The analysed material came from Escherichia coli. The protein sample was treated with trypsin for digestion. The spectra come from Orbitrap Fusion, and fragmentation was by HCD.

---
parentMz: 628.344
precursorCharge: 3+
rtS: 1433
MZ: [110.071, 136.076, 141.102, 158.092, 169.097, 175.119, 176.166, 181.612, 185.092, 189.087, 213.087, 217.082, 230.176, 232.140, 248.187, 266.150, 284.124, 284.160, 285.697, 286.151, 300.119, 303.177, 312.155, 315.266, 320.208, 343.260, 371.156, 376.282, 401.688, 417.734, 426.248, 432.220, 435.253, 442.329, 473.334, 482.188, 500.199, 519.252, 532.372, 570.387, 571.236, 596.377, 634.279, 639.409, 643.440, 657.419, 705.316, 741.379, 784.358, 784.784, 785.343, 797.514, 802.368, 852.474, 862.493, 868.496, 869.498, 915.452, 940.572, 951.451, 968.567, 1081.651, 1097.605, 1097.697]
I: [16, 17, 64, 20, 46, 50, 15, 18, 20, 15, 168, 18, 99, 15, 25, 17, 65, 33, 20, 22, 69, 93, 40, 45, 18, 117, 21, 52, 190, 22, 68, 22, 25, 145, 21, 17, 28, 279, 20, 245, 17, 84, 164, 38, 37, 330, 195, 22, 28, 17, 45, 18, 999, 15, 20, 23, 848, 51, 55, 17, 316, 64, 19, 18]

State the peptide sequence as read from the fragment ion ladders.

Given a precursor m/z of 628.344 and a charge of 3+, the neutral mass equals 1882.010 Da.

y series, C-terminal residue first, counted from water plus a proton (19.018):
y1 175.119: +156.101 = R
y2 232.140: +57.021 = G
y3 303.177: +71.037 = A
y4 432.220: +129.043 = E
y5 519.252: +87.032 = S
y6 634.279: +115.027 = D
y7 705.316: +71.037 = A
y8 802.368: +97.052 = P
y9 915.452: +113.084 = L/I
Spacing between the final y ion and MH+: 967.57 = a gap, not read here

From a start of one proton (1.007), the b ions read from the N-terminal end:
b? 657.419: +656.412 = a gap, not read here
b? 869.498: +212.079 = a gap, perhaps D + P
b? 968.567: +99.069 = V
b? 1081.651: +113.084 = L/I

Reading, N- to C-terminus: <656.412><212.079>VLPADSEAGR (unresolved stretches are given as masses). I and L are not distinguished.

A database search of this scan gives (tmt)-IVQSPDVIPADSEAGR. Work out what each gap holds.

The gap of 656.412 is (tmt)-IVQS, calculated 656.406.
The gap of 212.079 is PD, calculated 212.080.
Peptide mass: 1882.000 Da (calculated).

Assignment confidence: 99%
Peak labels: 141.10 -> PA-CO internal | 158.09 -> y1-NH3 | 169.10 -> PA internal | 175.12 -> y1 | 185.09 -> SP internal | 189.09 -> SE-CO internal | 213.09 -> PD internal | 217.08 -> SE internal | 232.14 -> y2 | 284.12 -> PAD internal | 286.15 -> y3-NH3 | 300.12 -> SPD internal | 303.18 -> y3 | 312.16 -> PDV internal | 371.16 -> PADS internal | 401.69 -> y8++ | 432.22 -> y4 | 500.20 -> PADSE internal | 519.25 -> y5 | 571.24 -> PADSEA internal | 634.28 -> y6 | 639.41 -> b4-H2O | 657.42 -> b4 | 705.32 -> y7 | 784.36 -> y8-H2O | 785.34 -> y8-NH3 | 802.37 -> y8 | 852.47 -> b6-NH3 | 869.50 -> b6 | 915.45 -> y9 | 940.57 -> a7 | 968.57 -> b7 | 1081.65 -> b8